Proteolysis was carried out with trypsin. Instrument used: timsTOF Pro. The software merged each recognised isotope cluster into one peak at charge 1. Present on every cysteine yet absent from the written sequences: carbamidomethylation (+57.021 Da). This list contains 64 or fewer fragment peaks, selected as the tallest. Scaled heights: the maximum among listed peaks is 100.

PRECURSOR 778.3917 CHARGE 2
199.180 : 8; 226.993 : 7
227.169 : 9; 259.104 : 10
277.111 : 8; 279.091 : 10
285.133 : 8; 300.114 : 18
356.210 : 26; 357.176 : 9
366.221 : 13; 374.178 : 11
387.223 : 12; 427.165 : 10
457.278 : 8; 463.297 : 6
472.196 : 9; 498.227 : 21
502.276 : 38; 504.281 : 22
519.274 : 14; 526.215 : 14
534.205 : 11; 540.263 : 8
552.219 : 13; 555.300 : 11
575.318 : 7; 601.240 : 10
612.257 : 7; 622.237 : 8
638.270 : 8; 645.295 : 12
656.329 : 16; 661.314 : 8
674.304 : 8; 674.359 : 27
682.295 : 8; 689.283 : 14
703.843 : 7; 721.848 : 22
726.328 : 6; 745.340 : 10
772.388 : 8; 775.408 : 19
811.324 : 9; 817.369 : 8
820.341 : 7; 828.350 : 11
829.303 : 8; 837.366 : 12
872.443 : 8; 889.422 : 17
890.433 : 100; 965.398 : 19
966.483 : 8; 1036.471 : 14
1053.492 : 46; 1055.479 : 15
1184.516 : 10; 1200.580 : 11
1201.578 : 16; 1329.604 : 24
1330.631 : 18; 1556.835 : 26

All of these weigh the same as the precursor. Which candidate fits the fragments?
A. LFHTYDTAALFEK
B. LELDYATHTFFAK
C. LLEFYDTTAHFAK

C

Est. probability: 0.99
Fragment matches:
890.433 y_8
1053.492 y_9
502.276 y_4
674.359 y_6
1329.604 y_11
721.848 y_12 2+
775.408 y_7
1036.471 y_9-NH3
199.180 a_2